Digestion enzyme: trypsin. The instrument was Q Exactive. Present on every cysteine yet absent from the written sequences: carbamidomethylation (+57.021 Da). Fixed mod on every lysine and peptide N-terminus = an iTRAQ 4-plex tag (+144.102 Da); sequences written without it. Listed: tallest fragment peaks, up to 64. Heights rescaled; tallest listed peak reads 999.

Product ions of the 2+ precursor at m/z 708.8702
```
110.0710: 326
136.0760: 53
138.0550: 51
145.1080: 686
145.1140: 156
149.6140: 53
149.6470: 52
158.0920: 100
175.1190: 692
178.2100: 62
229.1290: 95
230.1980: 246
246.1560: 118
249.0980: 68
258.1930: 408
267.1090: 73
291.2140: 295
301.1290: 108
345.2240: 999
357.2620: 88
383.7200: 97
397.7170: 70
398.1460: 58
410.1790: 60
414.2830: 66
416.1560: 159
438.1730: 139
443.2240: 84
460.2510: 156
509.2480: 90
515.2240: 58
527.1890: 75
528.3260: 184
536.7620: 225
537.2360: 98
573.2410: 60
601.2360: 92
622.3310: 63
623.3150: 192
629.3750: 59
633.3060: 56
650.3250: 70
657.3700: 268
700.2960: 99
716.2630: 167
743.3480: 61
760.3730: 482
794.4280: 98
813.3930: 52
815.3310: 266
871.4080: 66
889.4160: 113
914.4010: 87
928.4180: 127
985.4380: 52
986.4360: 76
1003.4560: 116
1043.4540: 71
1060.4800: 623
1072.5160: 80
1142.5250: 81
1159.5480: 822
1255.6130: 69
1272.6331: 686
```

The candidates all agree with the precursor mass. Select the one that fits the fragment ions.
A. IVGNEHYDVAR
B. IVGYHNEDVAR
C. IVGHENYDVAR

IVGNEHYDVAR, candidate A. Totals of matched b and y ions: 19 for A, 12 for B and 15 for C.

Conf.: 0.99
Annotation: y3 = 345.2240; y10 = 1159.5480; y1 = 175.1190; whole tag = 145.1080; y9 = 1060.4800; y6 = 760.3730; b1 = 258.1930; H immonium = 110.0710; b5 = 657.3700; a1 = 230.1980; b8 2+ = 536.7620; y5 = 623.3150; b4 = 528.3260; internal HYD = 416.1560; y4 = 460.2510; internal GNEH = 438.1730; y2 = 246.1560; y8 = 1003.4560; y7 = 889.4160; internal HY = 301.1290; y1-NH3 = 158.0920; b6 = 794.4280; y2-NH3 = 229.1290; b2 = 357.2620; y4-NH3 = 443.2240; y10-NH3 = 1142.5250; b8 = 1072.5160; y8-NH3 = 986.4360; internal EH = 267.1090; y9-NH3 = 1043.4540; b6 2+ = 397.7170; internal EH-H2O = 249.0980; b3 = 414.2830; y7-H2O = 871.4080; y6-NH3 = 743.3480; a5 = 629.3750; internal HYDV = 515.2240; Y immonium = 136.0760